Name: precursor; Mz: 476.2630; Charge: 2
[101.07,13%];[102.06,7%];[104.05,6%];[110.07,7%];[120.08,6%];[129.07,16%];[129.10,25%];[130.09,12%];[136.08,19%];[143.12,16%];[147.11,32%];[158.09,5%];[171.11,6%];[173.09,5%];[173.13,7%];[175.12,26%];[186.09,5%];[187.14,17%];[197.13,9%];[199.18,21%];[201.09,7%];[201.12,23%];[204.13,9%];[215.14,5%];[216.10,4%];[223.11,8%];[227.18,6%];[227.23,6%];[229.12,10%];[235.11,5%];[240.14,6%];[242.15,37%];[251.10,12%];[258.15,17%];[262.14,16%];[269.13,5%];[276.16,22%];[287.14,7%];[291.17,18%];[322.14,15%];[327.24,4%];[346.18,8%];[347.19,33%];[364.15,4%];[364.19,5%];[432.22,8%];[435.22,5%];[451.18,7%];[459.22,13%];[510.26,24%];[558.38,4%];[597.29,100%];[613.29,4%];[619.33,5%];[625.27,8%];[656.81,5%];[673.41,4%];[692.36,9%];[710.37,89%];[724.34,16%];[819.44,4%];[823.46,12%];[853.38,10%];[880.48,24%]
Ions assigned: y1 at 147.11; y2 at 276.16; y3 at 347.19; y4 at 510.26; y5 at 597.29; y6 at 710.37; y7 at 823.46; y8 at 880.48; b2 at 129.07; b3 at 242.15; y1-H2O at 129.10; y1-NH3 at 130.09; y2-H2O at 258.15; y6-H2O at 692.36; a2 at 101.07; internal-GL-CO at 143.12; internal-GL at 171.11; internal-AE-CO at 173.09; internal-LS-CO at 173.13; internal-LL-CO at 199.18; internal-AE at 201.09; internal-LS at 201.12; internal-SY-CO at 223.11; internal-LL at 227.18; internal-YA at 235.11; internal-SY at 251.10; internal-SYA at 322.14; internal-LSY-H2O at 346.18; internal-YAE at 364.15; internal-LSY at 364.19; internal-LSYA at 435.22; internal-SYAE at 451.18; imm(E) at 102.06; imm(Y) at 136.08
Interpretation: AGLLSYAEK (prob. 99%)
Mods: none | Formula: C43H70N10O14 | Theoretical neutral mass: 950.5073 Da | Error: +4.4 ppm | Protein: Transferrin receptor protein 1 (tfr1a, Q5MPX4) | Position in protein: 255-263 | Stretches of unproven order: none

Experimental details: The sample derives from Danio rerio. The protein sample was treated with trypsin for digestion. Precursor fragmentation: HCD.